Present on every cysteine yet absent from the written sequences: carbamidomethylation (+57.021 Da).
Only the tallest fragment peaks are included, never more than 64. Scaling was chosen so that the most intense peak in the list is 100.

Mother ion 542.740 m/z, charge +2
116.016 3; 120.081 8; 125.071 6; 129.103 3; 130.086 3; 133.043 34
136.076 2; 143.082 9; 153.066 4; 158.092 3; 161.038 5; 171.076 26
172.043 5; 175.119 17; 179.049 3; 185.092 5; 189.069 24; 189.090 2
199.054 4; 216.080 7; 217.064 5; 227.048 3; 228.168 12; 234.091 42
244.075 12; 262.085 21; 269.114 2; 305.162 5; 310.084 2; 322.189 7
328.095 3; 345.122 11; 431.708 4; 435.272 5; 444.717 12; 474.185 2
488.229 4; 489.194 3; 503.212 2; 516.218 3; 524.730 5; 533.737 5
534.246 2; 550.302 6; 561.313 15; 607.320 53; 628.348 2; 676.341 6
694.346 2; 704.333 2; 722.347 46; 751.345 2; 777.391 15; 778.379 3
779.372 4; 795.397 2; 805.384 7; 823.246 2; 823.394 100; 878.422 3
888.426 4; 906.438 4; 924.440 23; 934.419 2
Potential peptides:
* CTTDGS[+27.9949]LFR: very likely
Mods: formylation on S6; Chemical formula: C44H69N13O17S
Fragment annotation: 175.119 y_1, 322.189 y_2, 435.272 y_3, 550.302 y_4, 607.320 y_5, 722.347 y_6, 823.394 y_7, 924.440 y_8, 262.085 b_2, 158.092 y_1-NH3, 305.162 y_2-NH3, 704.333 y_6-H2O, 805.384 y_7-H2O, 906.438 y_8-H2O, 244.075 b_2-H2O, 345.122 b_3-H2O, 133.043 a_1, 234.091 a_2, 533.737 p-H2O^2+, 120.081 imm(F)

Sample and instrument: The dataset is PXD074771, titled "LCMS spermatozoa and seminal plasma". The sample derives from Equus caballus. Paired proteomic comparison of seminal plasma and spermatozoa fractions obtained from the same ejaculates of adult stallions. The aim is to compare abundance-based functional specialization between the two semen compartments. Experimental condition: material: seminal plasma. Digestion protease: trypsin. Spectra were acquired by HCD fragmentation; the instrument was Q Exactive HF.